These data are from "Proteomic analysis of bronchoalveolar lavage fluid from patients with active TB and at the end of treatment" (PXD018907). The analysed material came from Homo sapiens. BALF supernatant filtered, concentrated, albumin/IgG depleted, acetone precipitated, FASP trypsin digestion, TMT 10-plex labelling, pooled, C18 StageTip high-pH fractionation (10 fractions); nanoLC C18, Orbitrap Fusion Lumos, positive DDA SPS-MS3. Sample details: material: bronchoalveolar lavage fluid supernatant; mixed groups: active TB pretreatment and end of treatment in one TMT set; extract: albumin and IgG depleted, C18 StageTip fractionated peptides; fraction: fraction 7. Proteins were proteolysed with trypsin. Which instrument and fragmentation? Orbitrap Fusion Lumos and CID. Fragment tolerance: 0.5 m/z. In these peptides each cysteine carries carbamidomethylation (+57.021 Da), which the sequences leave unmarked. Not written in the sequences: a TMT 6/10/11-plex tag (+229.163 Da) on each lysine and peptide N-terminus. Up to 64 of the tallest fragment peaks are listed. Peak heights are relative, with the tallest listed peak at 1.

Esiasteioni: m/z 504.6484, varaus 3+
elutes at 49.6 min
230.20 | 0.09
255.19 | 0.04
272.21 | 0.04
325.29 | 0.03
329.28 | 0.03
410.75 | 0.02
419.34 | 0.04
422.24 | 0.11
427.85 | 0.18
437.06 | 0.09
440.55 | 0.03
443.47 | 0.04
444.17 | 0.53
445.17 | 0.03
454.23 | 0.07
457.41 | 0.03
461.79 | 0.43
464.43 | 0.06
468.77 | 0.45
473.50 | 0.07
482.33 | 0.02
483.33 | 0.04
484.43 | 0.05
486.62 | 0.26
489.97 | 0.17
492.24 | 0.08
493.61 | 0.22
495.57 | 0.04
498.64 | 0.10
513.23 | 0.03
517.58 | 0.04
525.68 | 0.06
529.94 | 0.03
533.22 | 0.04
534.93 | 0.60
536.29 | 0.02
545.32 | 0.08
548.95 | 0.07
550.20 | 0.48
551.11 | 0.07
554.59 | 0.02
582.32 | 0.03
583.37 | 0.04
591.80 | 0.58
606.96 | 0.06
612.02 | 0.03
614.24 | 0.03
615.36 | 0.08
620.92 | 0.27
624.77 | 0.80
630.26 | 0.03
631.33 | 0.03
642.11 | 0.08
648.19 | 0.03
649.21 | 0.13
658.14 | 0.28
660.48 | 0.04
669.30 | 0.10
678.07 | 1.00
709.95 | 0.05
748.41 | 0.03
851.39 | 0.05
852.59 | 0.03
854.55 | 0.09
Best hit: VDTLPQKPR
Assignment confidence: 98%
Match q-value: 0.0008
Protein: Uteroglobin (SCGB1A1, P11684)
Residues: 66-74
Assignments: 272.21 (y2+), 329.28 (b1+), 427.85 (y5++), 444.17 (b2+), 445.17 (b2+ isotope), 484.43 (y6++), 498.64 (p-H2O+++), 534.93 (y7++), 545.32 (b3+), 620.92 (b7++), 658.14 (b4+), 669.30 (b8++), 854.55 (y5+)